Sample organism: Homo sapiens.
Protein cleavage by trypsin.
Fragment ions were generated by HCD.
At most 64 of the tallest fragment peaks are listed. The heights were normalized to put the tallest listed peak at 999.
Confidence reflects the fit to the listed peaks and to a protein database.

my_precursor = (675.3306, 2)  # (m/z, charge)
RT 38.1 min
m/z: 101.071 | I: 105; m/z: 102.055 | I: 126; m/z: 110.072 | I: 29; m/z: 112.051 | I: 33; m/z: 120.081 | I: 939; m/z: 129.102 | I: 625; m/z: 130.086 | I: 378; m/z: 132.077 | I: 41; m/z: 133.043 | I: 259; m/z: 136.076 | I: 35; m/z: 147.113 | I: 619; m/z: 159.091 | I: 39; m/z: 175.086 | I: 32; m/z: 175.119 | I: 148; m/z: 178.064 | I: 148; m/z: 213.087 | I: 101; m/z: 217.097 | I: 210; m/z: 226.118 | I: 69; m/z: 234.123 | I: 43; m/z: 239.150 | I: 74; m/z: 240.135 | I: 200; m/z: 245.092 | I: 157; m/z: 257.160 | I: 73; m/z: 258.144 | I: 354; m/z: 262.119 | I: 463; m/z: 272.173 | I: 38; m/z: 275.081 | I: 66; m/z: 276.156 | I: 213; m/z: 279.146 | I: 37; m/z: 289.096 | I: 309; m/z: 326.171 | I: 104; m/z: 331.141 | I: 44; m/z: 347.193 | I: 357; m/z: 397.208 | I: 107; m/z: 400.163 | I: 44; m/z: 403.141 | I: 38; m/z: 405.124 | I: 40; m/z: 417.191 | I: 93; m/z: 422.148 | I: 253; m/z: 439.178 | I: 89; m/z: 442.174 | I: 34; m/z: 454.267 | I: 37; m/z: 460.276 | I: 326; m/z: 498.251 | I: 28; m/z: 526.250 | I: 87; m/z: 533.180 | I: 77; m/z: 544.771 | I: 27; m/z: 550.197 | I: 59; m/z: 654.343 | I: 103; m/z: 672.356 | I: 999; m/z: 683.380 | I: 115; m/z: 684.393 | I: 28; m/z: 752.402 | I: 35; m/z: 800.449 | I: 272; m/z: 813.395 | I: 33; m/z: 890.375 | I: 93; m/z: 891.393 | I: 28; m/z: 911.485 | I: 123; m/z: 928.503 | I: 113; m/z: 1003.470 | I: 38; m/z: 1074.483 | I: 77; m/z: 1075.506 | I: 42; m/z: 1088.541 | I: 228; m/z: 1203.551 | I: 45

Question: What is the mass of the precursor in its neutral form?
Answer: In daltons, 1348.647, from (m/z − 1.00728) × 2.

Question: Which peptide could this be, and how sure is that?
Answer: FNC(cam)QKPDIAEK (confidence 0.99)

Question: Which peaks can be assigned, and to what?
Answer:
  147.113 y_1
  276.156 y_2
  347.193 y_3
  460.276 y_4
  672.356 y_6
  800.449 y_7
  928.503 y_8
  1088.541 y_9
  544.771 y_9^2
  262.119 b_2
  422.148 b_3
  550.197 b_4
  890.375 b_7
  1003.470 b_8
  1074.483 b_9
  1203.551 b_10
  129.102 y_1-H2O
  130.086 y_1-NH3
  258.144 y_2-H2O
  279.146 y_5-H2O^2
  654.343 y_6-H2O
  911.485 y_8-NH3
  245.092 b_2-NH3
  405.124 b_3-NH3
  533.180 b_4-NH3
  331.141 b_5-NH3^2
  234.123 a_2
  213.087 int PD
  257.160 int QK
  275.081 int NC(cam)
  289.096 int C(cam)Q
  326.171 int PDI
  397.208 int PDIA
  403.141 int NC(cam)Q
  417.191 int C(cam)QK
  454.267 int KPDI
  526.250 int PDIAE
  101.071 imm Q
  102.055 imm E
  120.081 imm F
  133.043 imm C(cam)

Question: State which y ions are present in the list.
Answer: y1, y2, y3, y4, y6, y7, y8 and y9.

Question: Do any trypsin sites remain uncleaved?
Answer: None present.

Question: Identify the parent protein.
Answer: Actin filament-associated protein 1-like 2 (AFAP1L2, Q8N4X5), residues 290 to 300.

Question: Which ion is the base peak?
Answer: Ion y_6 is the peak at m/z 672.356: the last 6 residues (PDIAEK), charge 1+.